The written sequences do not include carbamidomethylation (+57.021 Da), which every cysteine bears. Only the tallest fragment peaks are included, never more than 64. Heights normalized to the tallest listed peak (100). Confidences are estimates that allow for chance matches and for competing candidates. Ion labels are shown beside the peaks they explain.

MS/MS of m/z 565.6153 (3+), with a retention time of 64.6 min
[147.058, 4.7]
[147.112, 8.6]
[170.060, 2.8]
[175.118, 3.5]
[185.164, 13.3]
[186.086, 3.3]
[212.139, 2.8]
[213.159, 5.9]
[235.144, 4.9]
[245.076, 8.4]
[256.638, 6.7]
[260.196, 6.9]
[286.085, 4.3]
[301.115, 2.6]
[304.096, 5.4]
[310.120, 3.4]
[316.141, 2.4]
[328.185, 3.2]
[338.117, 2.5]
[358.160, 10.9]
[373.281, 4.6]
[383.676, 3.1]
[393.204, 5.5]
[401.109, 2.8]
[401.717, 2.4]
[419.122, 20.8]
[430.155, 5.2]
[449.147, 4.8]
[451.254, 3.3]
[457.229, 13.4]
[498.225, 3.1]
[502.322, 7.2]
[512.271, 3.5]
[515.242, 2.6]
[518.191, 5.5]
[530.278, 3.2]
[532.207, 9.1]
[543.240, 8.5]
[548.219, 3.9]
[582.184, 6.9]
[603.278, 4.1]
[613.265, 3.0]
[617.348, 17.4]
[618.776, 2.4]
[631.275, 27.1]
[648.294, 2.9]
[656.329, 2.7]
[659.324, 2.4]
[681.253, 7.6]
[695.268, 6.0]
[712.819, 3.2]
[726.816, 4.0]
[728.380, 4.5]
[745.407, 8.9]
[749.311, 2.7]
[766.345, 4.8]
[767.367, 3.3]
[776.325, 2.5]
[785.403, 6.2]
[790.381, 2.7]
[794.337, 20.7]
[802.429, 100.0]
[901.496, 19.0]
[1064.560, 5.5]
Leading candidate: not identified
Neutral mass: 1693.824 Da

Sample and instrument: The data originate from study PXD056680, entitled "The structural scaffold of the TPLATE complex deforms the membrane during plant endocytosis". Taxonomy: Arabidopsis thaliana. The digest was prepared with trypsin.